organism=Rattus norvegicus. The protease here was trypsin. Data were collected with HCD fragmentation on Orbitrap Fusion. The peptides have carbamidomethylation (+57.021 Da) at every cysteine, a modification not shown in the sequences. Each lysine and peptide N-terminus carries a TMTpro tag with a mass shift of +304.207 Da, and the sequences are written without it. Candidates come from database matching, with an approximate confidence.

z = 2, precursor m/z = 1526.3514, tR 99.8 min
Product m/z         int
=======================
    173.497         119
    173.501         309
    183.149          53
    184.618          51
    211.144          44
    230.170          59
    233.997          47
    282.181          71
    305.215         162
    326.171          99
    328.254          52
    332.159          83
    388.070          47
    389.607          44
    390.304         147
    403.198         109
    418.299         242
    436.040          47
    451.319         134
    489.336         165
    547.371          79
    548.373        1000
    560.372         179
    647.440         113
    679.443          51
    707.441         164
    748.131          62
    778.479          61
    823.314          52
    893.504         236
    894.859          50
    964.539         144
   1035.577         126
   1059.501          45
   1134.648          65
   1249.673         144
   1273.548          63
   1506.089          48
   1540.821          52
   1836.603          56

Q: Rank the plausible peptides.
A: IAAFADAAVDPIDFPLAPAYAVPK
Assignment confidence: confident, 99%
Runners-up: none

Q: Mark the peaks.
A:
183.149 internal-PI-28
211.144 internal-PI
282.181 internal-PLA
305.215 tag ion
326.171 internal-DPI
332.159 internal-PAY
390.304 a1
403.198 internal-APAY
418.299 b1
451.319 y1
489.336 b2
548.373 y2
560.372 b3
647.440 y3
679.443 a4
707.441 b4
778.479 b5
893.504 b6
964.539 b7
1035.577 b8
1134.648 b9
1249.673 b10

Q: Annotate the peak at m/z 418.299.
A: m/z 418.299 is identified as b1, representing the first residue (I), charge 1+.